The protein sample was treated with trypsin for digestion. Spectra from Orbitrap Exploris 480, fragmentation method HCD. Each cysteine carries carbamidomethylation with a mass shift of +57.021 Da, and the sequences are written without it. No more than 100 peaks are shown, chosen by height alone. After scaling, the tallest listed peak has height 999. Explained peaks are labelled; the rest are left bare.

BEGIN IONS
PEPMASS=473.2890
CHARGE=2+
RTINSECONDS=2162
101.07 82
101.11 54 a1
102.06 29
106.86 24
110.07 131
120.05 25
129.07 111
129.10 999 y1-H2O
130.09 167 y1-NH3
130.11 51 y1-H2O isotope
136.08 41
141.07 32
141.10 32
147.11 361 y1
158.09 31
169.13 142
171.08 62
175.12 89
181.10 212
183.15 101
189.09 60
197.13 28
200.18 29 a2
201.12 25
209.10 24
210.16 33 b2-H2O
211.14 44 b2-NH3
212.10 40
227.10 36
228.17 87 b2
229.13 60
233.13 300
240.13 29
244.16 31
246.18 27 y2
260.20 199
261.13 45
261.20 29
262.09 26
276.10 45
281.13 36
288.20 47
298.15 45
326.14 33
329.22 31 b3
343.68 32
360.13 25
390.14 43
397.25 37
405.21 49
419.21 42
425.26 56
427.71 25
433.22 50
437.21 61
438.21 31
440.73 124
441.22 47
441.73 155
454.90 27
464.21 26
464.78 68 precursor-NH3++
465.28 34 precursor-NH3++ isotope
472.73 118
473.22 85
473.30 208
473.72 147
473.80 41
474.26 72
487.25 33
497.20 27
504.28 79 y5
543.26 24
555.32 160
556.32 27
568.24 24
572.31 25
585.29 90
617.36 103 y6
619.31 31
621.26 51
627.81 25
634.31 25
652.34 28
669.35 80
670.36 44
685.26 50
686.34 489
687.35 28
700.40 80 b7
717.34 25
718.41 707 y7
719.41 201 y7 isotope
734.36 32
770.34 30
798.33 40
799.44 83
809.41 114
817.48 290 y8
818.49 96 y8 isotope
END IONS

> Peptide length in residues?
Peptide length = 9 residues.

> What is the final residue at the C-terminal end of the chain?
Lysine, symbol K.

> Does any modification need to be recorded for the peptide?
Modifications to report: none.

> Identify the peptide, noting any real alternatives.
KVTLSGNVK
Match probability: 99%

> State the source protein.
Peptidoglycan binding protein (RL1878, Q1MI38, Rhizobium johnstonii), residues 179 to 187 (other genes whose proteins hold it: 2).

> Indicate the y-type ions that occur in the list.
y1, y2, y5, y6, y7 and y8.